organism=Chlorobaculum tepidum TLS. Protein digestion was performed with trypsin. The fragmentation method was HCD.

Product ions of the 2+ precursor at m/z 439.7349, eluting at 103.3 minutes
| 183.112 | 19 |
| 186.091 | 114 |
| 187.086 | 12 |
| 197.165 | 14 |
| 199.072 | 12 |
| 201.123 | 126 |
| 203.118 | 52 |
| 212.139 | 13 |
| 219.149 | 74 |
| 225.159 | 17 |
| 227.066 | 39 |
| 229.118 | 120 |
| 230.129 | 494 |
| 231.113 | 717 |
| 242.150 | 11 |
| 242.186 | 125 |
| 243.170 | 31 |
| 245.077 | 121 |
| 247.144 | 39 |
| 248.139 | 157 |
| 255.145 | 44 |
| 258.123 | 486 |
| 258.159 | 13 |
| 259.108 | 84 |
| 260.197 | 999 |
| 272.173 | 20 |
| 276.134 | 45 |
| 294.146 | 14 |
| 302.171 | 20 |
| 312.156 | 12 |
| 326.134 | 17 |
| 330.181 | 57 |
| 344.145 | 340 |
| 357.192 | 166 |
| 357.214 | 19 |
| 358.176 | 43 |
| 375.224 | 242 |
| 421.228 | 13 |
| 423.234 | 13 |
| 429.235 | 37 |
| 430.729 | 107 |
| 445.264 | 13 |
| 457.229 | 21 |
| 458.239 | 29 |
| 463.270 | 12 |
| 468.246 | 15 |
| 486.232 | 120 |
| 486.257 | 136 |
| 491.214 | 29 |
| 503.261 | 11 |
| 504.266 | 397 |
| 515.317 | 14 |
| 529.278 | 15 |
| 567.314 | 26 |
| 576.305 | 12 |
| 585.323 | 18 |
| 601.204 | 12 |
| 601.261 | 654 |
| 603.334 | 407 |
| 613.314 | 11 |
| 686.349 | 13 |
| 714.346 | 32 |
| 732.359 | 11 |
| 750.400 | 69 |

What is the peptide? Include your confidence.
QFVEDLK
Chance of being right: 99%

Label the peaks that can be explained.
internal-VE-CO 201.123; internal-FV-CO 219.149; internal-ED-H2O 227.066; internal-VE 229.118; y2-H2O 242.186; y2-NH3 243.170; internal-ED 245.077; internal-FV 247.144; a2 248.139; b2-H2O 258.123; b2-NH3 259.108; y2 260.197; b2 276.134; y5^2+ 302.171; internal-VED-H2O 326.134; internal-VED 344.145; b3-H2O 357.192; y3-H2O 357.214; b3-NH3 358.176; y3 375.224; precursor-H2O^2+ 430.729; internal-VEDL 457.229; b4-H2O 486.232; y4-H2O 486.257; internal-FVED 491.214; y4 504.266; y5-H2O 585.323; b5-H2O 601.261; y5 603.334; b6-H2O 714.346; b6 732.359; y6 750.400

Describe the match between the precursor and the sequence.
The m/z should be 439.7345 in theory, so the error is +0.8 ppm.